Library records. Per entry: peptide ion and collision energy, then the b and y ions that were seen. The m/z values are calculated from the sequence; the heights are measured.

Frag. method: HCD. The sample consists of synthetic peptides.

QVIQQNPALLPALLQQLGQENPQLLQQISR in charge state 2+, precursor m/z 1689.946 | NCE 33
175.1190: 19 <y(1)>;
228.1343: 30 <b(2)>;
262.1510: 26 <y(2)>;
341.2183: 36 <b(3)>;
375.2350: 17 <y(3)>;
469.2769: 20 <b(4)>;
503.2936: 24 <y(4)>;
597.3355: 25 <b(5)>;
631.3522: 33 <y(5)>;
711.3784: 28 <b(6)>;
744.4363: 44 <y(6)>;
857.5203: 30 <y(7)>;
879.4683: 10 <b(8)>;
992.5524: 27 <b(9)>;
1082.6317: 100 <y(9)>;
1105.6365: 16 <b(10)>;
1137.6318: 9 <y(20) 2+>;
1196.6746: 44 <y(10)>;
1325.7172: 15 <y(11)>;
1510.7972: 48 <y(13)>;
1623.8813: 23 <y(14)>;
1751.9398: 11 <y(15)>;
1879.9984: 9 <y(16)>;
1993.0825: 10 <y(17)>

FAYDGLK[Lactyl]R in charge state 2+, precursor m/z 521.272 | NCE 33
175.1190: 19 <y(1)>;
219.1128: 29 <b(2)>;
375.2350: 7 <y(2)>;
382.1761: 1 <b(3)>;
412.2191: 3 <y(6) 2+>;
488.3191: 4 <y(3)>;
497.2031: 1 <b(4)>;
545.3406: 68 <y(4)>;
660.3675: 60 <y(5)>;
823.4308: 100 <y(6)>;
894.4680: 38 <y(7)>

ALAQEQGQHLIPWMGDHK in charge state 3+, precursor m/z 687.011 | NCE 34
147.1128: 27 <y(1)>;
185.1284: 62 <b(2)>;
200.1030: 20 <y(3) 2+>;
256.1656: 10 <b(3)>;
284.1717: 32 <y(2)>;
435.7000: 13 <y(7) 2+>;
456.2201: 12 <y(4)>;
587.2606: 12 <y(5)>;
709.8535: 6 <y(12) 2+>;
838.4041: 10 <y(14) 2+>;
870.3927: 100 <y(7)>;
937.9520: 13 <y(16) 2+>;
963.4643: 9 <b(9)>;
983.4767: 16 <y(8)>;
1076.5483: 12 <b(10)>;
1096.5608: 11 <y(9)>;
1189.6324: 5 <b(11)>;
1233.6198: 8 <y(10)>

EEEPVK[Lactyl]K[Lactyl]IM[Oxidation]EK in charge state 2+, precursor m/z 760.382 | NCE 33
147.1128: 13 <y(1)>;
259.0925: 44 <b(2)>;
276.1554: 12 <y(2)>;
388.1351: 6 <b(3)>;
423.1908: 44 <y(3)>;
468.7572: 16 <y(6) 2+>;
518.2914: 5 <y(7) 2+>;
536.2748: 46 <y(4)>;
566.8177: 100 <y(8) 2+>;
736.3909: 60 <y(5)>;
936.5070: 72 <y(6)>;
1035.5754: 20 <y(7)>;
1132.6282: 73 <y(8)>;
1261.6708: 9 <y(9)>

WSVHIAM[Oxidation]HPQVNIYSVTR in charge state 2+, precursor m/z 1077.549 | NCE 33
175.1190: 18 <y(1)>;
510.2459: 42 <b(4)>;
623.3300: 15 <b(5)>;
625.3304: 8 <y(5)>;
694.3671: 14 <b(6)>;
1176.6372: 100 <y(10)>;
1313.6960: 39 <y(11)>;
1531.7686: 15 <y(13)>

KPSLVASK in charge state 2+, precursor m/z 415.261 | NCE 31
147.1128: 40 <y(1)>;
226.1550: 17 <b(2)>;
234.1448: 15 <y(2)>;
263.1734: 1 <b(5) 2+>;
302.6869: 1 <y(6) 2+>;
305.1819: 13 <y(3)>;
342.2080: 4 <b(7) 2+>;
351.2133: 22 <y(7) 2+>;
404.2504: 6 <y(4)>;
426.2711: 2 <b(4)>;
517.3344: 3 <y(5)>;
525.3395: 5 <b(5)>;
596.3766: 4 <b(6)>;
604.3665: 16 <y(6)>;
683.4086: 21 <b(7)>;
701.4192: 100 <y(7)>

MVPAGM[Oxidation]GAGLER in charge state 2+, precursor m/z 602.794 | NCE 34
175.1190: 17 <y(1)>;
231.1162: 8 <b(2)>;
304.1616: 2 <y(2)>;
328.1689: 1 <b(3)>;
375.1842: 2 <y(7) 2+>;
403.6949: 1 <y(8) 2+>;
417.2456: 2 <y(3)>;
439.2134: 2 <y(9) 2+>;
474.2671: 8 <y(4)>;
487.7398: 100 <y(10) 2+>;
537.2740: 1 <y(11) 2+>;
545.3042: 5 <y(5)>;
602.3256: 25 <y(6)>;
749.3610: 5 <y(7)>;
806.3825: 38 <y(8)>;
877.4196: 30 <y(9)>;
974.4724: 33 <y(10)>;
1073.5408: 1 <y(11)>

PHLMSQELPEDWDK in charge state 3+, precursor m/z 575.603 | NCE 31
118.0631: 1 <b(2) 2+>;
147.1128: 10 <y(1)>;
235.1190: 39 <b(2)>;
262.1397: 8 <y(2)>;
283.6414: 2 <b(5) 2+>;
347.6707: 5 <b(6) 2+>;
348.2030: 15 <b(3)>;
395.1743: 45 <y(6) 2+>;
412.1920: 8 <b(7) 2+>;
448.2191: 15 <y(3)>;
451.7163: 3 <y(7) 2+>;
468.7340: 1 <b(8) 2+>;
479.2435: 11 <b(4)>;
563.2460: 15 <y(4)>;
566.2755: 9 <b(5)>;
580.2669: 2 <y(9) 2+>;
639.2952: 1 <b(11) 2+>;
692.2886: 10 <y(5)>;
694.3341: 18 <b(6)>;
789.3414: 100 <y(6)>;
823.3767: 55 <b(7)>;
902.4254: 9 <y(7)>;
936.4608: 8 <b(8)>;
1031.4680: 2 <y(8)>

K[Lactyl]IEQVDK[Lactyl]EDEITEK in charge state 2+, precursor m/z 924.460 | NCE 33
147.1128: 40 <y(1)>;
276.1554: 22 <y(2)>;
314.2074: 93 <b(2)>;
377.2031: 88 <y(3)>;
443.2500: 52 <b(3)>;
490.2871: 45 <y(4)>;
571.3086: 14 <b(4)>;
619.3297: 30 <y(5)>;
670.3770: 15 <b(5)>;
734.3567: 46 <y(6)>;
863.3993: 45 <y(7)>;
1063.5154: 54 <y(8)>;
1178.5424: 100 <y(9)>;
1277.6107: 55 <y(10)>;
1405.6693: 27 <y(11)>;
1534.7119: 53 <y(12)>

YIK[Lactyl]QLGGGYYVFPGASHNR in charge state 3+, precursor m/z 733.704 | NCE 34
175.1190: 6 <y(1)>;
213.6140: 1 <y(3) 2+>;
277.1547: 3 <b(2)>;
289.1619: 3 <y(2)>;
292.6486: 1 <y(5) 2+>;
321.1593: 2 <y(6) 2+>;
359.7103: 1 <b(5) 2+>;
369.6857: 32 <y(7) 2+>;
388.2211: 1 <b(6) 2+>;
416.7318: 1 <b(7) 2+>;
426.2208: 3 <y(3)>;
443.2199: 6 <y(8) 2+>;
445.2425: 2 <b(8) 2+>;
477.2708: 9 <b(3)>;
513.2528: 6 <y(4)>;
574.2858: 1 <y(10) 2+>;
584.2899: 5 <y(5)>;
605.3293: 4 <b(4)>;
641.3114: 18 <y(6)>;
718.4134: 4 <b(5)>;
731.3743: 1 <b(12) 2+>;
738.3641: 100 <y(7)>;
741.3497: 1 <y(14) 2+>;
775.4349: 1 <b(6)>;
797.8917: 1 <y(15) 2+>;
832.4564: 2 <b(7)>;
885.4326: 38 <y(8)>;
887.4460: 4 <b(16) 2+>;
889.4778: 9 <b(8)>;
984.5010: 16 <y(9)>;
1052.5411: 11 <b(9)>;
1147.5643: 8 <y(10)>;
1215.6045: 4 <b(10)>;
1310.6277: 1 <y(11)>;
1314.6729: 1 <b(11)>;
1367.6492: 1 <y(12)>;
1424.6705: 1 <y(13)>;
1481.6920: 4 <y(14)>;
1594.7761: 2 <y(15)>